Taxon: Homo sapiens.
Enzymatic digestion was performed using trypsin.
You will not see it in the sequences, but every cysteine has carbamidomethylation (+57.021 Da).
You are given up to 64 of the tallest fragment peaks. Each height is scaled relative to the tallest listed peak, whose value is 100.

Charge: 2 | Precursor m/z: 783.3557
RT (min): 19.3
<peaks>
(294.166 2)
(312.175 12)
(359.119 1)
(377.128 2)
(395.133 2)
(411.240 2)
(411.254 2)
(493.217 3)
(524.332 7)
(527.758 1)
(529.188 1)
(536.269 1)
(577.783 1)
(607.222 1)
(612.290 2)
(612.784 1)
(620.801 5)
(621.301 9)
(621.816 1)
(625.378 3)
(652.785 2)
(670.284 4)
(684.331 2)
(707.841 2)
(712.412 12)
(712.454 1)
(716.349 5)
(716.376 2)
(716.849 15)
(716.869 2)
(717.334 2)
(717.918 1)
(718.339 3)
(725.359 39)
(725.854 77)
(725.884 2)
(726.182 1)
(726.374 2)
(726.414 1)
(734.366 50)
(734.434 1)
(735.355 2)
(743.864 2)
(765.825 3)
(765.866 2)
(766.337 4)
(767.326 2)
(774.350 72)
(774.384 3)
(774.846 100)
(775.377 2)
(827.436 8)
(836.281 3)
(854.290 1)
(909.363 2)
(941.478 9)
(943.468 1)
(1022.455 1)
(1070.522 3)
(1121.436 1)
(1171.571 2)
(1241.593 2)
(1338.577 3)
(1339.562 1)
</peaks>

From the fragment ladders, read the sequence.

The precursor at m/z 783.3557, charge 2+, has a neutral mass of 1564.697 Da.

Beginning at water plus a proton (19.018), read the y ions from the C-terminus:
y2 312.175: +293.157 = a gap, perhaps H + R
y3 411.240: +99.065 = V
y4 524.332: +113.092 = L/I
y5 625.378: +101.046 = T
y6 712.412: +87.034 = S
y7 827.436: +115.024 = D
y8 941.478: +114.042 = N
y9 1070.522: +129.044 = E
y10 1171.571: +101.049 = T
y11 1338.577: +167.006 = S(+79.97)
From the last y ion to the whole peptide (MH+): 227.13 = a gap, perhaps A + R, or L/I + N, or Q + V

The b ladder begins at 1.007 (a proton) and is read from the N-terminus:
b(n) 395.133: +394.126 = a gap that this step does not resolve
b(n) 854.290: +459.157 = a gap that this step does not resolve

Putting the steps together: [gap 227.13]S(+79.97)TENDSTLV[gap 293.157]. This is not a full sequence. L is written for L/I.

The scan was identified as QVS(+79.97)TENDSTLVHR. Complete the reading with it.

The gap of 227.13 is QV, calculated 227.127.
The gap of 293.157 is HR, calculated 293.160.
Peptide mass: 1564.688 Da (calculated).

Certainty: confident, 98%
Matched peaks: 294.17: y2-H2O | 312.18: y2 | 359.12: int. END | 377.13: b3-H2O | 395.13: b3 | 411.24: y3 | 524.33: y4 | 577.78: y10-NH3²⁺ | 620.80: y11-H3PO4²⁺ | 625.38: y5 | 712.41: y6 | 734.37: parent-H3PO4²⁺ | 774.35: parent-H2O²⁺ | 774.85: parent-NH3²⁺ | 827.44: y7 | 836.28: b7-H2O | 854.29: b7 | 941.48: y8 | 1070.52: y9 | 1171.57: y10 | 1338.58: y11